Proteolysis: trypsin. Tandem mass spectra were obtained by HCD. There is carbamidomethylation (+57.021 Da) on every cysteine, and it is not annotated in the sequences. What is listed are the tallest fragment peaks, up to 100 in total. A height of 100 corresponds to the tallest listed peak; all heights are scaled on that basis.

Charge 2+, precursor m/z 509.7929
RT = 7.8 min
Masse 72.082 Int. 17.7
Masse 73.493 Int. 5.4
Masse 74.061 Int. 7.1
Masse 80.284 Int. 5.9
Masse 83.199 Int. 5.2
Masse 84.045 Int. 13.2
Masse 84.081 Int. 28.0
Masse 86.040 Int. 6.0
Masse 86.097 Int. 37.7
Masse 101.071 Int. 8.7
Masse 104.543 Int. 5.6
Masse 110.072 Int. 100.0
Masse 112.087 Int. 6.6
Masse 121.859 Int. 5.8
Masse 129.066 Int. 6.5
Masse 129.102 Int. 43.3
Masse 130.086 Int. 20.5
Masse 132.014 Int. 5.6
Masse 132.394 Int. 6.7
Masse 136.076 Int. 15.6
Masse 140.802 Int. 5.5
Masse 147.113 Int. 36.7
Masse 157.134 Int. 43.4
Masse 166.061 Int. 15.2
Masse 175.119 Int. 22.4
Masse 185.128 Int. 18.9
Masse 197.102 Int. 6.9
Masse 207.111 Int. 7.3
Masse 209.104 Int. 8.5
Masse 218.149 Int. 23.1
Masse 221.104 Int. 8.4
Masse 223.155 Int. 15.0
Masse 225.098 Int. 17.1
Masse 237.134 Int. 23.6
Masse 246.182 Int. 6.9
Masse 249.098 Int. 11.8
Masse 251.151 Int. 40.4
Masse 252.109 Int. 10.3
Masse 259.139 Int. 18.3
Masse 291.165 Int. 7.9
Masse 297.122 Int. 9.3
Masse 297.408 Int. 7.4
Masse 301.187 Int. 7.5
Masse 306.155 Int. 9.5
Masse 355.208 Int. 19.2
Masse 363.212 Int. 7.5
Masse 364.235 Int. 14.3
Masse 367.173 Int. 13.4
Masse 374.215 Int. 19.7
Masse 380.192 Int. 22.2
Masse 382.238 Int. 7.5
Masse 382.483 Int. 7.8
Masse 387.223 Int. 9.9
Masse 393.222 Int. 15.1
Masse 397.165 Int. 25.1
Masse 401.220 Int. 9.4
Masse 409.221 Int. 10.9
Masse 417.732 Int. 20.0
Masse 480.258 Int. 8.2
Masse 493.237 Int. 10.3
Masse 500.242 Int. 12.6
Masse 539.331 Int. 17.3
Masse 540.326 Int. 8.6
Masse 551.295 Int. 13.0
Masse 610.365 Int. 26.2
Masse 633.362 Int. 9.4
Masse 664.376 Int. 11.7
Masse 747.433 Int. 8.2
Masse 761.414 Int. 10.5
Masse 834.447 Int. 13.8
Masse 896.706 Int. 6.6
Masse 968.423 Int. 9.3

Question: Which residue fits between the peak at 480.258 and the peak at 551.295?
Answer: For a gap of 71.037, the match is alanine (A), with residue mass 71.037.

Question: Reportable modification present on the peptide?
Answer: Negative.

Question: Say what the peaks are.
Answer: 147.113 is y1 | 218.149 is y2 | 355.208 is y3 | 539.331 is y5 | 610.365 is y6 | 374.215 is y7²⁺ | 417.732 is y8²⁺ | 185.128 is b2 | 409.221 is b4 | 480.258 is b5 | 551.295 is b6 | 664.376 is b7 | 401.220 is b8²⁺ | 129.102 is y1-H2O | 130.086 is y1-NH3 | 157.134 is a2 | 197.102 is int SH-CO | 209.104 is int HA | 223.155 is int IH-CO | 225.098 is int SH | 251.151 is int IH | 367.173 is int SHAA | 393.222 is int HAAI | 84.081 is immonium K-NH3 | 86.097 is immonium L/I | 110.072 is immonium H

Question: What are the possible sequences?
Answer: ALSHAAIHAK
Confidence in the match: 99%